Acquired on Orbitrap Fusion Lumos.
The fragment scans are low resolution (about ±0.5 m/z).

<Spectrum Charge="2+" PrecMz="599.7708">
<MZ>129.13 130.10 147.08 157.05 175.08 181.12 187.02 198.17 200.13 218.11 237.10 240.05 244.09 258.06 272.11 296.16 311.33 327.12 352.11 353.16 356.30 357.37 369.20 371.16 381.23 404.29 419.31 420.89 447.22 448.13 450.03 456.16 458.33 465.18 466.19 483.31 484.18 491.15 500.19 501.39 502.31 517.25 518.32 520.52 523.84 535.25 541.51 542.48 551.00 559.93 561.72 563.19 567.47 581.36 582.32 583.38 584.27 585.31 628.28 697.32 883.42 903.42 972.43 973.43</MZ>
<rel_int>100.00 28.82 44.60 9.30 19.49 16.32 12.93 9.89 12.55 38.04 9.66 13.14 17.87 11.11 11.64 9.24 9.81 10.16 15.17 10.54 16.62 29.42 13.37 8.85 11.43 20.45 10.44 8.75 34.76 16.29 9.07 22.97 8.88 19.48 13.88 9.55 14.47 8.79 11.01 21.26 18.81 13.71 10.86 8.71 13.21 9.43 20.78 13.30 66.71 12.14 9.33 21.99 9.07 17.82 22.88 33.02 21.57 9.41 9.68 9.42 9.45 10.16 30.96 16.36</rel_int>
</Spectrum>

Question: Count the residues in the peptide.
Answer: The peptide is 10 residues long.

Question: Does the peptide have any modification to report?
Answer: Yes, phosphorylation on S2.

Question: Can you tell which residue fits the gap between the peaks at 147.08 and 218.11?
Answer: gap=71.03; residue=alanine (A); residue mass=71.04

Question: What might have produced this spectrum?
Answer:
1) KS[Phospho]EEQIGEAK: confident

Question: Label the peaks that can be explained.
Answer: 129.13 [y1-H2O], 147.08 [y1], 198.17 [b2-H3PO4], 200.13 [y2-H2O], 218.11 [y2], 296.16 [b2], 327.12 [b3-H3PO4], 404.29 [y4], 456.16 [b4-H3PO4], 517.25 [y5], 551.00 [precursor-H3PO4^2+], 697.32 [b6-H3PO4], 883.42 [b8-H3PO4], 903.42 [y8], 972.43 [y9-H3PO4], 973.43 [y9-H3PO4 isotope]

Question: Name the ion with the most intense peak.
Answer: The identity of the m/z 129.13 peak is y1-H2O: the last residue (K), charge 1+ after loss of water.